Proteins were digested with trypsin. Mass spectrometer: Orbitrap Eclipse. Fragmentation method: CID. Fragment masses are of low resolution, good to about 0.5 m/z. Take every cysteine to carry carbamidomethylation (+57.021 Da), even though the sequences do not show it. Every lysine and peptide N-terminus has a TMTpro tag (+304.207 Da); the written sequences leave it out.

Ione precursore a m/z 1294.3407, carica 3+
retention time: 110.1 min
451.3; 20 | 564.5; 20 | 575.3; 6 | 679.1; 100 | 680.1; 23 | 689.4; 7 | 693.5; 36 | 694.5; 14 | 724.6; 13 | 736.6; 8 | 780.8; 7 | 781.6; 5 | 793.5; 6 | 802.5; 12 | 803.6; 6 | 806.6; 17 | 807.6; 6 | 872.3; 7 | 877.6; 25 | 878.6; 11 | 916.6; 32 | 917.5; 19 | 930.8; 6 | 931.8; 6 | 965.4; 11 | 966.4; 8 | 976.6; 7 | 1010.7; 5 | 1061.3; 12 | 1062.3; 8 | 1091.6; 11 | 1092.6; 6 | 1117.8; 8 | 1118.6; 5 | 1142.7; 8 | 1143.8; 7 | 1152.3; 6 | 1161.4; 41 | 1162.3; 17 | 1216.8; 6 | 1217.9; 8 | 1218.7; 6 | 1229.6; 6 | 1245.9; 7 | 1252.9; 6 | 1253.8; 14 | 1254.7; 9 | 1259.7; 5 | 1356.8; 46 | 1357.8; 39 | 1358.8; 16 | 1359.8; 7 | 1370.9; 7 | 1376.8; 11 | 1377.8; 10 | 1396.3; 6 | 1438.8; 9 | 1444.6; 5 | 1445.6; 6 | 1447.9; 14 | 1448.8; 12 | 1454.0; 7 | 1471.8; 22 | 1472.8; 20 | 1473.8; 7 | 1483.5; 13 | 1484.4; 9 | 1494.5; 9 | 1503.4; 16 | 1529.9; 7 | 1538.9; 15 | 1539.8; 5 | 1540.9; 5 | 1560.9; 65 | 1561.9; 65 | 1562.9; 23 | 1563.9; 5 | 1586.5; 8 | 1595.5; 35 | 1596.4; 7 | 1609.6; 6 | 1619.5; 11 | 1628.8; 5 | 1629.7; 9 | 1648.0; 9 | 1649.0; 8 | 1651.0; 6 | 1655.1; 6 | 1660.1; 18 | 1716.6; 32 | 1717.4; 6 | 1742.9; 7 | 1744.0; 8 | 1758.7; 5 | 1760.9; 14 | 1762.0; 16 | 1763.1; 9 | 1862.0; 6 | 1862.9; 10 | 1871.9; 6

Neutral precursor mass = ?
3880.000 Da, obtained as 3 × (m/z − 1.00728).

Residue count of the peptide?
It has 31 residues.

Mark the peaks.
451.3 [y1]; 564.5 [y2]; 679.1 [y10 2+]; 689.4 [b4]; 693.5 [y3]; 694.5 [y3 isotope]; 724.6 [b11 2+]; 736.6 [y11 2+]; 802.5 [b5]; 803.6 [b5 isotope]; 806.6 [y4]; 807.6 [y4 isotope]; 877.6 [y5]; 878.6 [y5 isotope]; 916.6 [b6]; 917.5 [b6 isotope]; 976.6 [y6]; 1010.7 [y16 2+]; 1061.3 [y17 2+]; 1091.6 [y7]; 1092.6 [y7 isotope]; 1117.8 [y18 2+]; 1142.7 [b8]; 1143.8 [b8 isotope]; 1161.4 [y19 2+]; 1217.9 [y20 2+]; 1229.6 [b9]; 1259.7 [y9]; 1356.8 [y10]; 1357.8 [y10 isotope]; 1376.8 [b10]; 1377.8 [b10 isotope]; 1447.9 [b11]; 1448.8 [b11 isotope]; 1471.8 [y11]; 1472.8 [y11 isotope]; 1483.5 [y25 2+]; 1560.9 [b12]; 1561.9 [b12 isotope]; 1648.0 [b13]; 1649.0 [b13 isotope]; 1742.9 [b14-H2O]; 1744.0 [b14-NH3]; 1760.9 [b14]; 1762.0 [b14 isotope]; 1862.0 [b15]

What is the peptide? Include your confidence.
GIVDLNPESFAISLTCGDSEDPPADVAIELK
Match confidence: 0.99
Alternative assignments: none in contention